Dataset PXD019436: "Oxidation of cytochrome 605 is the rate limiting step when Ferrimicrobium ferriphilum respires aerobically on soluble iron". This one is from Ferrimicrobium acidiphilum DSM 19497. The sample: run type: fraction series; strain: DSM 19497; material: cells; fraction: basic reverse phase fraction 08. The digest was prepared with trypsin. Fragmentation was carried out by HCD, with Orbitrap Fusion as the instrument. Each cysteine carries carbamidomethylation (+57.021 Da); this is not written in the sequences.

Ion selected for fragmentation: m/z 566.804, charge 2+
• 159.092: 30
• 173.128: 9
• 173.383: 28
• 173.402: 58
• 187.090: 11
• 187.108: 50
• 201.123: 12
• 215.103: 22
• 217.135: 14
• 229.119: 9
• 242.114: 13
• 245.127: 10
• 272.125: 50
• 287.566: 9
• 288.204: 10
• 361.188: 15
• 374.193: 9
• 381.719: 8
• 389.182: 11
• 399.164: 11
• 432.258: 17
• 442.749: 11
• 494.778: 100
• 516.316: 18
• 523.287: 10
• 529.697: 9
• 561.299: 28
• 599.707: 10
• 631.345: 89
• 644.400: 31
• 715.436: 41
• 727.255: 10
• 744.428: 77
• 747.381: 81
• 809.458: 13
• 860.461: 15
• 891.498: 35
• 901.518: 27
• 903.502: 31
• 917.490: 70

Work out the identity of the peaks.
288.204 [y2 +LR] | 516.316 [y4 +VE] | 631.345 [y5 +D] | 744.428 [y6 +L] | 891.498 [y7 +F] | 494.778 [y8++ +P] | 523.287 [y9++ +G] | 242.114 [b3 +SGP] | 389.182 [b4 +F] | 361.188 [a4]

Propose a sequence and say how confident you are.
SGPFLDVELR (high, 99%)

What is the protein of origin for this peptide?
tRNA pseudouridine synthase B (truB, A0A0D8FVW6), residues 161 to 170.

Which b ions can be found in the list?
b3 and b4.